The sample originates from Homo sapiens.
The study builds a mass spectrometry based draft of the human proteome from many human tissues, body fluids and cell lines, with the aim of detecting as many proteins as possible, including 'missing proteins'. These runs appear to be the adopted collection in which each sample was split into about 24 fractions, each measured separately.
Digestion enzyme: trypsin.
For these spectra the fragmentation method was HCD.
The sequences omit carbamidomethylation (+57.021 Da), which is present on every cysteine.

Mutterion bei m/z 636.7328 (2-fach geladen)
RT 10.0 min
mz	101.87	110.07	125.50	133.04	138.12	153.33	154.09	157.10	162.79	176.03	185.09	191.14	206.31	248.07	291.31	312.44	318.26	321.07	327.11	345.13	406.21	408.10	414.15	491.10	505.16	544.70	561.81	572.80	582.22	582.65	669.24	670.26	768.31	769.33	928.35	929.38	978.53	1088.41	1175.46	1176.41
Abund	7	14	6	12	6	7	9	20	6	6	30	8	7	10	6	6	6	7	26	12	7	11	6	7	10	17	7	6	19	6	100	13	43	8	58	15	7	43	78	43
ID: PSCCVSSCCR [99%]
PTMs: only the fixed ones
Theoretical neutral mass: 1271.4515 Da
Share of listed intensity explained: 52%
Stretches of unproven order: P1-S2, S7-R10
Fragment assignments:
- imm C(cam), 133.04
- a2, 157.10
- b2, 185.09
- internal-SC, 248.07
- internal-CC, 321.07
- b3-H2O, 327.11
- b3, 345.13
- internal-SCC, 408.10
- b4, 505.16
- y8++, 544.70
- y4, 582.22
- y5, 669.24
- y6, 768.31
- y7, 928.35